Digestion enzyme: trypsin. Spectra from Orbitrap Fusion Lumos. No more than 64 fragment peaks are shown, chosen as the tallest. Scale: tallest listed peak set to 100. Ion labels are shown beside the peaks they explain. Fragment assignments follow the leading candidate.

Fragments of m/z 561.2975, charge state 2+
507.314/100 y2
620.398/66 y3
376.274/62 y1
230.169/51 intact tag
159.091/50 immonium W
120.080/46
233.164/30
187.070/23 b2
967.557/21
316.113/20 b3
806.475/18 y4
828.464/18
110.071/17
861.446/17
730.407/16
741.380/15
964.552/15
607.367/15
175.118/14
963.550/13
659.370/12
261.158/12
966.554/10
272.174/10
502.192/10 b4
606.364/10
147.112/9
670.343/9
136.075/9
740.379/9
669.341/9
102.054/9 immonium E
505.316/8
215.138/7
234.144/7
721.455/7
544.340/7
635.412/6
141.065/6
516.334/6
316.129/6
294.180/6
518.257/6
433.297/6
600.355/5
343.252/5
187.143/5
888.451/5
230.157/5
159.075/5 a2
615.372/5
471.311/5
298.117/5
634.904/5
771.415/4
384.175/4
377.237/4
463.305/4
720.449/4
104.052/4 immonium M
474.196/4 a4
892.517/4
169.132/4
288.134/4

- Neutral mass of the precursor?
  With 1.00728 as the proton mass, (m/z − 1.00728) × 2 = 1120.580 Da.

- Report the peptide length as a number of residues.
  The peptide has 7 residues.

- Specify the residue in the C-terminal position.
  The residue is lysine (K).

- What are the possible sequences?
  ADEWLMK(tmt)
Confidence in the match: 98%

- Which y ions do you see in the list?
  y1, y2, y3 and y4.

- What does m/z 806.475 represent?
  m/z 806.475 represents y4, namely the last 4 residues (WLMK), charge 1+.